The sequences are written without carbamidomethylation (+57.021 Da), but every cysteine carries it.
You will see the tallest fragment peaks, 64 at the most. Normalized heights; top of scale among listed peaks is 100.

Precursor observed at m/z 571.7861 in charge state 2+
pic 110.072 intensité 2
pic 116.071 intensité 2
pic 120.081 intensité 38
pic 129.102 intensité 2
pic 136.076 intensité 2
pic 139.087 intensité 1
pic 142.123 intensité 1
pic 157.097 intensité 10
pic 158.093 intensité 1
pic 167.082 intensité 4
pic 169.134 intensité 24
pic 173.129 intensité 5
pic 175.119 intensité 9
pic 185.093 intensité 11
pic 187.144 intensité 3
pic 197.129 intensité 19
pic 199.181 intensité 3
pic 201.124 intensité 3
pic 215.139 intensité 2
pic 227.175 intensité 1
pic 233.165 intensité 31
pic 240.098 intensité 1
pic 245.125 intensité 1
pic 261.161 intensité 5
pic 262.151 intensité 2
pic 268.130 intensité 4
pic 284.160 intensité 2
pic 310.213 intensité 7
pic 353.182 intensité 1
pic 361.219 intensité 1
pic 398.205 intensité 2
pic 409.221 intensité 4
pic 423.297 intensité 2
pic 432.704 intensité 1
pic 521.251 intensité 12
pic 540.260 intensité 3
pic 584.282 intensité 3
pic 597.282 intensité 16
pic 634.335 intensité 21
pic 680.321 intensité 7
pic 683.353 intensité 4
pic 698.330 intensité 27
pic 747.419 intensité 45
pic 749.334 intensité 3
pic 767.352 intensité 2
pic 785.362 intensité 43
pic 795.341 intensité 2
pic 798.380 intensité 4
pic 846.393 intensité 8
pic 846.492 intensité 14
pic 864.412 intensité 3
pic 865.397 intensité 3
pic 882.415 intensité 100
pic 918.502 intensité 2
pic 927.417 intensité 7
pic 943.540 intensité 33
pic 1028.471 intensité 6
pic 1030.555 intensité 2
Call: FLPSTGMFSR
Certainty: very high, 99%
Formula: C52H79N13O14S
Share of listed intensity explained: 56%
Protein: Calpain, putative (Tb08.28A12.350, Q57WJ7)
Annotated peaks: 120.081 = imm F, 157.097 = int. PS-CO, 158.093 = y1-NH3, 167.082 = int. PS-H2O, 175.119 = y1, 185.093 = int. PS, 233.165 = a2, 245.125 = y2-NH3, 261.161 = b2, 262.151 = y2, 409.221 = y3, 432.704 = y8-H2O^2, 540.260 = y4, 597.282 = y5, 680.321 = y6-H2O, 698.330 = y6, 767.352 = y7-H2O, 785.362 = y7, 864.412 = y8-H2O, 865.397 = y8-NH3, 882.415 = y8

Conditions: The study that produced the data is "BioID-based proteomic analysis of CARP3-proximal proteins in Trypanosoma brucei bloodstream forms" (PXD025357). Source species: Trypanosoma brucei. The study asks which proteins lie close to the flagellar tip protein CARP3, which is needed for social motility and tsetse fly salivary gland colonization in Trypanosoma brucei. Cleavage enzyme: trypsin. Mass spectrometer: Q Exactive. Peaks come from MaxQuant's processed lists, in which most multiply charged fragments are given as 1+.